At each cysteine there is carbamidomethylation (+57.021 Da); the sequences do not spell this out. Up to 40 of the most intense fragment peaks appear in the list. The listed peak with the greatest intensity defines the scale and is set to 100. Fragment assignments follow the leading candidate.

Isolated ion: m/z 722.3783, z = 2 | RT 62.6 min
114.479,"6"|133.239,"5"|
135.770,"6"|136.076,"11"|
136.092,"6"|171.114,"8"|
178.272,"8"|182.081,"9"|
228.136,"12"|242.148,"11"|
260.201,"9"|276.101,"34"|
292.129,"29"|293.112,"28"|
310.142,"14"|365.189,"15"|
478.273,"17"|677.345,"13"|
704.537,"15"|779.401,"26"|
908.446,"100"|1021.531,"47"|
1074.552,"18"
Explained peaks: y1+ +Y at 182.081, y2+ +Q at 310.142, b2+ +VQ at 228.136, b3+ +H at 365.189, b4+ +L at 478.273, b7+ +TAE at 779.401, b8+ +E at 908.446, b9+ +I at 1021.531, y2-H2O+ at 292.129, y2-NH3+ at 293.112, internal IQ at 242.148, Imm-Y at 136.076
Suggested sequence: VQHLTAEEIIQY [very strong, 99%]
Calculated monoisotopic mass: 1442.7405 Da
Precursor error: +1.0 ppm
Explained intensity: 71%
Cleavages seen: 8 of 11
Observed mass: 1442.742 Da
Specificity: one end was not made by the enzyme

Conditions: In terms of species, the sample is from Staphylococcus aureus. The protein sample was treated with trypsin for digestion. Mass spectrometer used: Orbitrap Fusion Lumos.